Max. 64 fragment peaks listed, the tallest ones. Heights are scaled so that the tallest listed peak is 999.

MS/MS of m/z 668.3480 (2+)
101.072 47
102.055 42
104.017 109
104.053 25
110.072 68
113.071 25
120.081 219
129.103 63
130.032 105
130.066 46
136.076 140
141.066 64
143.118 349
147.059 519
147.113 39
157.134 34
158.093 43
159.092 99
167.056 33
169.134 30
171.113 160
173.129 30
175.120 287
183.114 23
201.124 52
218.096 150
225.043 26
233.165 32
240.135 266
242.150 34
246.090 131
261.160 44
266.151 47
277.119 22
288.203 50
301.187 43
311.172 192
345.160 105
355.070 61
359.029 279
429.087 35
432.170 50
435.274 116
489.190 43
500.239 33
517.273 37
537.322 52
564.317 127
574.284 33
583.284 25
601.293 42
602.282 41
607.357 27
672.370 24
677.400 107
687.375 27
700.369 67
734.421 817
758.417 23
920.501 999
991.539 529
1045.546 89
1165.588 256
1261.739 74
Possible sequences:
1. GIC(pam)AWGLEFLR (confidence 90%)
Modifications: propionamide on C3 | Elemental formula: C62H94N16O15S | Calculated monoisotopic mass: 1334.6805 Da | Precursor error: +0.7 ppm | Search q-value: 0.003 | From protein: Amidinotransferase (Tb04.2L9.440, Q581V1) | Protein's organism: Trypanosoma brucei | Precursor neutral mass: 1334.681 Da
Ion assignments:
101.072 47 none
102.055 42 imm(E)
104.017 109 none
104.053 25 none
110.072 68 none
113.071 25 none
120.081 219 imm(F)
129.103 63 none
130.032 105 none
130.066 46 none
136.076 140 none
141.066 64 none
143.118 349 a2
147.059 519 none
147.113 39 none
157.134 34 none
158.093 43 y1-NH3
159.092 99 imm(W)
167.056 33 none
169.134 30 none
171.113 160 b2
173.129 30 none
175.120 287 y1
183.114 23 none
201.124 52 none
218.096 150 internal C(pam)A-CO
225.043 26 none
233.165 32 internal FL-CO
240.135 266 none
242.150 34 none
246.090 131 internal C(pam)A
261.160 44 internal FL
266.151 47 none
277.119 22 internal EF
288.203 50 y2
301.187 43 none
311.172 192 none
345.160 105 b3
355.070 61 none
359.029 279 none
429.087 35 none
432.170 50 internal C(pam)AW
435.274 116 y3
489.190 43 internal C(pam)AWG
500.239 33 none
517.273 37 none
537.322 52 none
564.317 127 y4
574.284 33 a5
583.284 25 none
601.293 42 none
602.282 41 b5
607.357 27 none
672.370 24 none
677.400 107 y5
687.375 27 none
700.369 67 none
734.421 817 y6
758.417 23 none
920.501 999 y7
991.539 529 y8
1045.546 89 none
1165.588 256 y9
1261.739 74 none

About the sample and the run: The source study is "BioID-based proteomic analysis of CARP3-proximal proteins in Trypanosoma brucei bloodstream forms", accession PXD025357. The biological source of the sample is Trypanosoma brucei. The sample: material: cells; time: bloodstream form. Digest: trypsin. The spectra were recorded on Q Exactive. The software merged each recognised isotope cluster into one peak at charge 1.